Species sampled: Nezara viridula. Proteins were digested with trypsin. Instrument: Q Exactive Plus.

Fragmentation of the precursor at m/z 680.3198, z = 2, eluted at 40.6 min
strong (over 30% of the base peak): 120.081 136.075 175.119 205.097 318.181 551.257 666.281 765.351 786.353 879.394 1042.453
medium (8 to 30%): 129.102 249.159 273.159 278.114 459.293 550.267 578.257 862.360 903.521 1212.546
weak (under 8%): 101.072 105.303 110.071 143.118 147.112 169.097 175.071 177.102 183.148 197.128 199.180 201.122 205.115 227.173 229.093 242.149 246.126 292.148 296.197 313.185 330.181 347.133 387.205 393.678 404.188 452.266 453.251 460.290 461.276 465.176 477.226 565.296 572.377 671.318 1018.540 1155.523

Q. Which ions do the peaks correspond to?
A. y1 at 175.119 | y3 at 404.188 | y4 at 551.257 | y5 at 666.281 | y6 at 765.351 | y7 at 879.394 | y8 at 1042.453 | b2 at 205.097 | b3 at 318.181 | y7-NH3 at 862.360 | b5-NH3 at 578.257 | a2 at 177.102 | precursor-H2O²⁺ at 671.318 | internal YN at 278.114 | F immonium at 120.081 | Y immonium at 136.075

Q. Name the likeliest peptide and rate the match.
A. {"FGLYNVDFNDR": 0.99}

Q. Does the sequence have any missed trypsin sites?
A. There are none.

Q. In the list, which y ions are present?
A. y1, y3, y4, y5, y6, y7 and y8.